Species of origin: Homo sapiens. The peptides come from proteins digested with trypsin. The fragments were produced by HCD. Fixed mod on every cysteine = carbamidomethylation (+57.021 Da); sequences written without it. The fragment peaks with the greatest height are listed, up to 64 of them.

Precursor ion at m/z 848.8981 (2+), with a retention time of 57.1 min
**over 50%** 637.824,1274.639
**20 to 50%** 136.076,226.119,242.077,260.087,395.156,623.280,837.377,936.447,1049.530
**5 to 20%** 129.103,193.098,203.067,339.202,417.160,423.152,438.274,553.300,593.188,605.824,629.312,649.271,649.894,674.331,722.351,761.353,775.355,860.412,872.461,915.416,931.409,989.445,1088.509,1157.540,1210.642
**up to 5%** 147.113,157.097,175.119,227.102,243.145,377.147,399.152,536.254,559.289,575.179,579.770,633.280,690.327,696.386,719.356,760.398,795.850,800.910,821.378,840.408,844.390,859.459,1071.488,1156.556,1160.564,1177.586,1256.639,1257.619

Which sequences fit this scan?
DSGYPQIVDVSNM[Oxidation]QK
Confidence: high, 99%

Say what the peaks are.
| m/z | ion |
|---|---|
| 637.824 | y11(2+) |
| 1274.639 | y11 |
| 936.447 | y8 |
| 136.076 | Y immonium |
| 226.119 | PQ internal |
| 837.377 | y7 |
| 395.156 | a4 |
| 1049.530 | y9 |
| 260.087 | b3 |
| 623.280 | y5 |
| 242.077 | b3-H2O |
| 339.202 | PQI internal |
| 1210.642 | y11-CH4SO |
| 605.824 | y11-CH4SO(2+) |
| 722.351 | y6 |
| 629.312 | y11-NH3(2+) |
| 423.152 | b4 |
| 438.274 | PQIV internal |
| 129.103 | y1-H2O |
| 553.300 | PQIVD internal |
| 761.353 | b7 |
| 860.412 | b8 |
| 203.067 | b2 |
| 147.113 | y1 |
| 1160.564 | y10-NH3 |
| 1257.619 | y11-NH3 |
| 719.356 | y12(2+) |
| 536.254 | y4 |
| 1177.586 | y10 |
| 1256.639 | y11-H2O |

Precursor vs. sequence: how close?
The theoretical value, m/z 848.8960, yields a relative error of +2.5 ppm.

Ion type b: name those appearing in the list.
b2, b3, b4, b7 and b8.

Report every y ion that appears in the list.
y1, y4, y5, y6, y7, y8, y9, y10, y11 and y12.

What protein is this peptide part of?
MAX gene-associated protein (MGA, Q8IWI9), residues 2724 to 2738.